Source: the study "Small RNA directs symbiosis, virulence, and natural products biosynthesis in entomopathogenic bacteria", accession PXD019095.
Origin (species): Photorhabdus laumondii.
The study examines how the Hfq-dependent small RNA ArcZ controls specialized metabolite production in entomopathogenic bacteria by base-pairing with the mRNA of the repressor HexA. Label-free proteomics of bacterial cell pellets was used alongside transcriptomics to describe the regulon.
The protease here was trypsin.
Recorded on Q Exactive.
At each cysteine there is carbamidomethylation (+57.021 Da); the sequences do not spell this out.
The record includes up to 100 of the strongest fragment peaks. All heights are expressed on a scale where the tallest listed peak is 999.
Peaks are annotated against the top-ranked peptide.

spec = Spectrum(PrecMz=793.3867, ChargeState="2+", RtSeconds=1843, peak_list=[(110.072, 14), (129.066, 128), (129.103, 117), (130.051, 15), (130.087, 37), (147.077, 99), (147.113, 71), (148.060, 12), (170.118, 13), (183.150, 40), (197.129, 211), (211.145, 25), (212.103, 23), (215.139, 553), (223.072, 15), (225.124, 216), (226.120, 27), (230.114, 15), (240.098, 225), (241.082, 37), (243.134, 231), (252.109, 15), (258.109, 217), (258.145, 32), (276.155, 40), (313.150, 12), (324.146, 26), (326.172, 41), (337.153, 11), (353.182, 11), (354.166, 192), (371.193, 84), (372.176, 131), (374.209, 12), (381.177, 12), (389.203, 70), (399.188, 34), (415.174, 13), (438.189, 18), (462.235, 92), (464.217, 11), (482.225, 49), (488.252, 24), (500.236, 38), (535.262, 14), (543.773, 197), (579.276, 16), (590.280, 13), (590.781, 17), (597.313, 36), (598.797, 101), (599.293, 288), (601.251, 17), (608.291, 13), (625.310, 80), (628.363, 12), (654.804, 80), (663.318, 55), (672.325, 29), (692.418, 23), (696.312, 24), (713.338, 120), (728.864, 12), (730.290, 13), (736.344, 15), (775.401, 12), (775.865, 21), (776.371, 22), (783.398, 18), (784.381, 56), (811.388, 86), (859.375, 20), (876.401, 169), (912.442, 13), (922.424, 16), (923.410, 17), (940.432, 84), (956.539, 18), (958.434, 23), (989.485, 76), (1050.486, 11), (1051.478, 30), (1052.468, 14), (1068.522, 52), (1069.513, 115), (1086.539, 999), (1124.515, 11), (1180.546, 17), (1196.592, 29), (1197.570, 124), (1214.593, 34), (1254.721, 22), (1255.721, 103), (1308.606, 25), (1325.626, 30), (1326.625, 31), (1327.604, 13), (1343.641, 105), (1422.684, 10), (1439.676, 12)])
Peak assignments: 147.11 y1 | 276.16 y2 | 462.24 y3 | 599.29 y4 | 713.34 y5 | 876.40 y6 | 989.49 y7 | 1086.54 y8 | 543.77 y8++ | 1214.59 y9 | 1343.64 y10 | 672.33 y10++ | 728.86 y11++ | 243.13 b2 | 372.18 b3 | 500.24 b4 | 129.10 y1-H2O | 130.09 y1-NH3 | 258.15 y2-H2O | 696.31 y5-NH3 | 859.38 y6-NH3 | 1068.52 y8-H2O | 1069.51 y8-NH3 | 535.26 y8-NH3++ | 1196.59 y9-H2O | 1197.57 y9-NH3 | 598.80 y9-H2O++ | 1325.63 y10-H2O | 1326.63 y10-NH3 | 663.32 y10-H2O++ | 225.12 b2-H2O | 354.17 b3-H2O | 482.23 b4-H2O | 579.28 b5-H2O | 215.14 a2 | 784.38 parent-H2O++ | 183.15 PL-CO internal | 211.15 PL internal | 226.12 QP internal | 230.11 EQ-CO internal | 240.10 EQ-H2O internal | 252.11 NH internal | 258.11 EQ internal | 324.15 HW internal | 353.18 IEQ-H2O internal | 371.19 IEQ internal | 374.21 PLY internal | 415.17 YNH internal | 438.19 NHW internal | 488.25 PLYN internal | 601.25 YNHW internal | 625.31 PLYNH internal | 811.39 PLYNHW internal | 110.07 imm. H
What it could be:
  EIEQPLYNHWEK (0.99)
Mods: none
Precursor error: +1.0 ppm
Explained intensity: 79%
Bonds covered: 11 of 11
Source protein: Valine--tRNA ligase (valS, Q7MZ25)
Neutral mass: 1584.759 Da
Stretches of unproven order: none